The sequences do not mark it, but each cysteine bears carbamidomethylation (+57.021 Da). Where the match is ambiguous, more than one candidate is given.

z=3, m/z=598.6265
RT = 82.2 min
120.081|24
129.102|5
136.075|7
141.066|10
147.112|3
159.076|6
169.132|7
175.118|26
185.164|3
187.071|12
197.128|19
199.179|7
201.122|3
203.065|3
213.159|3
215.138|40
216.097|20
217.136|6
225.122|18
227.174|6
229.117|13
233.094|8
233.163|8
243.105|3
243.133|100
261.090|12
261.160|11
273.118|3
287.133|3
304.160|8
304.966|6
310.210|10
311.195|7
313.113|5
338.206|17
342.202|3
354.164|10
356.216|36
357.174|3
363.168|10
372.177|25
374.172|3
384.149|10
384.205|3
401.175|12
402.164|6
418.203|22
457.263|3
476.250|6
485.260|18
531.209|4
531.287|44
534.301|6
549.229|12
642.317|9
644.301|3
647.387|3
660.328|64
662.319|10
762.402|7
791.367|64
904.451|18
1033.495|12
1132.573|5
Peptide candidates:
- ADSQFLVEIMEINER, 0.99
Calculated mass: 1792.8665 Da
Mass error: -4.9 ppm
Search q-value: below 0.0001
Organism: Mus musculus
Precursor neutral mass: 1792.858 Da
Order not shown by the fragments: A1-D2, S3-Q4
What each peak is:
m/z 175.118: y1
m/z 304.160: y2
m/z 418.203: y3
m/z 531.287: y4
m/z 660.328: y5
m/z 791.367: y6
m/z 904.451: y7
m/z 1033.495: y8
m/z 1132.573: y9
m/z 187.071: b2
m/z 402.164: b4
m/z 549.229: b5
m/z 662.319: b6
m/z 287.133: y2-17
m/z 401.175: y3-17
m/z 642.317: y5-18
m/z 384.149: b4-18
m/z 644.301: b6-18
m/z 159.076: a2
m/z 185.164: int LV-28
m/z 201.122: int VE-28
m/z 203.065: int DS
m/z 213.159: int LV
m/z 215.138: int EI-28
m/z 216.097: int SQ
m/z 225.122: int EI-18
m/z 229.117: int VE
m/z 233.094: int ME-28
m/z 233.163: int FL-28
m/z 243.133: int EI
m/z 261.090: int ME
m/z 261.160: int FL
m/z 342.202: int LVE
m/z 357.174: int EIN
m/z 363.168: int SQF
m/z 374.172: int EIM
m/z 476.250: int SQFL
m/z 120.081: immonium F

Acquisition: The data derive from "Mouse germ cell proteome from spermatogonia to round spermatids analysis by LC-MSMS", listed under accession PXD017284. The sample was sourced from Mus musculus. Conditions of this sample: material: male germ cells; fraction: fraction 1. Digest: trypsin. Spectra were recorded on Q Exactive HF using HCD fragmentation.